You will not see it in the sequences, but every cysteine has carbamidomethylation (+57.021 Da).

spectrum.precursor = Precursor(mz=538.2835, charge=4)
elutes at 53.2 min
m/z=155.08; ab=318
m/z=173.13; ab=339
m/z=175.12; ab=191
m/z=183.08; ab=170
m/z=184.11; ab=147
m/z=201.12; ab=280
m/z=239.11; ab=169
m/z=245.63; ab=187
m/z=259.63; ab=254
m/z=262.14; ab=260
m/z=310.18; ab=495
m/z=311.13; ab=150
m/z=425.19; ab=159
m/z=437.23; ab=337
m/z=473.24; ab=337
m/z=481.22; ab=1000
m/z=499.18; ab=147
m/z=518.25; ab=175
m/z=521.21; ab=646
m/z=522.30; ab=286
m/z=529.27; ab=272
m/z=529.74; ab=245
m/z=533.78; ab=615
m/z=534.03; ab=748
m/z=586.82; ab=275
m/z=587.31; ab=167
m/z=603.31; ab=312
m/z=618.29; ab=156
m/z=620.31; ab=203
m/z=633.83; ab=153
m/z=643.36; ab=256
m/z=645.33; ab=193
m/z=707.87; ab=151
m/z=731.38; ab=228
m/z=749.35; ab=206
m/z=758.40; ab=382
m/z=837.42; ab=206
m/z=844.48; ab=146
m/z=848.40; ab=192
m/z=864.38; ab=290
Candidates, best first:
1. QAQAHVTELEAQLKAEQQK, probability 0.90
Chemical formula: C91H152N28O32 | Intensity explained: 33% | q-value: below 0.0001 | Observed mass: 2149.105 Da | Stretches of unproven order: Q1-V6, T7-E8, A11-Q12, L13-K14, A15-K19
Matched peaks: precursor-NH3++++ 534.03; precursor-H2O++++ 533.78; y(13)++ 758.40; y(5) 603.31; y(9)++ 522.30; y(10)++ 586.82; y(11)++ 643.36; b(5)-H2O++ 259.63; b(5)-H2O 518.25; b(2)-NH3 183.08; b(3)-NH3 311.13; y(7) 844.48

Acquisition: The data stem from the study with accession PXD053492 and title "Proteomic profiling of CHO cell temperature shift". The sample was prepared from Cricetulus griseus. Sample conditions: strain: CHO-K1 (monoclonal antibody producing); material: cells; medium: SFM-II; treatment: 37 °C (no shift). The protein sample was treated with trypsin for digestion. Tandem mass spectra were obtained on Orbitrap Eclipse by means of HCD fragmentation.